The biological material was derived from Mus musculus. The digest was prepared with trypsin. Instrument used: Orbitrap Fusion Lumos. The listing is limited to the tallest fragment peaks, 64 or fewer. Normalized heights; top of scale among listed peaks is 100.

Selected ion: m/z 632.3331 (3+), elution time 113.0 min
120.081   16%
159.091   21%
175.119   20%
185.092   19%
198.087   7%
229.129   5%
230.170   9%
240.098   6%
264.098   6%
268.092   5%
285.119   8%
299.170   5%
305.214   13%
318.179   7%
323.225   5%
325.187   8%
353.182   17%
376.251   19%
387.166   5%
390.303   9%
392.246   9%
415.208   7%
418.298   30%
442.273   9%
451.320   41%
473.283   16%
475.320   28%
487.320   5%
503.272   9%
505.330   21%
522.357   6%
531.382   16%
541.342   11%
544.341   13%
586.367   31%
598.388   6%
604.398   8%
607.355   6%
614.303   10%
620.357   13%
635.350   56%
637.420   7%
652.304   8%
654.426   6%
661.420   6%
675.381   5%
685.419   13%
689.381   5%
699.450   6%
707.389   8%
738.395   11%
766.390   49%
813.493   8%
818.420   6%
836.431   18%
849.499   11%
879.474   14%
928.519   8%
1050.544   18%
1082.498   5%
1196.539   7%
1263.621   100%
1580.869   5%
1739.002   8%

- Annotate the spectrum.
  [(175.12, "y1 +R"), (473.28, "y4 +ANL"), (586.37, "y5 +L"), (699.45, "y6 +I"), (813.49, "y7 +N"), (928.52, "y8 +D"), (392.25, "b1 +(tmtpro)-S"), (505.33, "b2 +L"), (620.36, "b3 +N(deam)"), (707.39, "b4 +S"), (836.43, "b5 +E"), (1082.50, "b7 +MD"), (1196.54, "b8 +N"), (487.32, "b2-H2O"), (689.38, "b4-H2O"), (818.42, "b5-H2O"), (299.17, "internal LAN"), (305.21, "intact tag")]

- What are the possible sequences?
  * (tmtpro)-SLN(deam)SEMDNILANLR - very strong

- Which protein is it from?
  Trifunctional enzyme subunit alpha, mitochondrial (Hadha, Q8BMS1), residues 647 to 660.